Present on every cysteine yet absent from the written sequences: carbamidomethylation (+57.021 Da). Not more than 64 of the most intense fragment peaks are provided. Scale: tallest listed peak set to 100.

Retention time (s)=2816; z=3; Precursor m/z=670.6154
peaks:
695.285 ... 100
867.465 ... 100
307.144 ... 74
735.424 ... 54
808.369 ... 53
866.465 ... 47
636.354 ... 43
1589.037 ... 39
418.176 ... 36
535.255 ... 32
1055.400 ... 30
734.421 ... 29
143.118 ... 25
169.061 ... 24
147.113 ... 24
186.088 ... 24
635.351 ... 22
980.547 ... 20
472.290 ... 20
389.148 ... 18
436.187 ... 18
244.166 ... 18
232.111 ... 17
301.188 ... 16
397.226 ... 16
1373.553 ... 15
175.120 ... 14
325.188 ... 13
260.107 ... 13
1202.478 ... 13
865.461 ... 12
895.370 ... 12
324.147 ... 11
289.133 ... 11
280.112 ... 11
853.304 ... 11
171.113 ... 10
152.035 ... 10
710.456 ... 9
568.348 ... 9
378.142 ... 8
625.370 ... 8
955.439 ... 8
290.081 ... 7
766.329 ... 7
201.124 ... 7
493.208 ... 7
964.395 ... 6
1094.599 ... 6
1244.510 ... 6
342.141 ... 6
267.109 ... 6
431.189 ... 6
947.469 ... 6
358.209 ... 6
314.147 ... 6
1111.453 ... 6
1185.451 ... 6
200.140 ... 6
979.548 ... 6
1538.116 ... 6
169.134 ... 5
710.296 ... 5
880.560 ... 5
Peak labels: 147.113 is y(1) | 169.061 is b(2)-17 | 186.088 is b(2) | 289.133 is y(2)-18 | 307.144 is y(2) | 314.147 is b(3) | 389.148 is CVE internal | 418.176 is y(3)-18 | 436.187 is y(3) | 535.255 is y(4) | 695.285 is y(5) | 766.329 is b(6) | 808.369 is y(6) | 895.370 is b(7) | 955.439 is y(7) | 1055.400 is b(8) | 1185.451 is b(9)-17 | 1202.478 is b(9) | 1244.510 is y(9) | 1373.553 is y(10)
Best hit: GQQWHEECFLCVECK [confident]
Theoretical neutral mass: 2008.8230 Da | Error: +0.7 ppm | Matched intensity: 42% | Bonds covered: 12 of 14 | Measured neutral mass: 2008.824 Da
Likely co-fragmented peptide: SGTNLMVYPVTR, charge 2, m/z 669.35; its peaks: 175.120 is y(1) | 472.290 is y(4) | 635.351 is y(5) | 734.421 is y(6) | 865.461 is y(7)

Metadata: In terms of species, the sample is from Schistosoma mansoni. The sample: material: esophageal fragment; time: adult, 45 days after mouse infection. Digested with trypsin.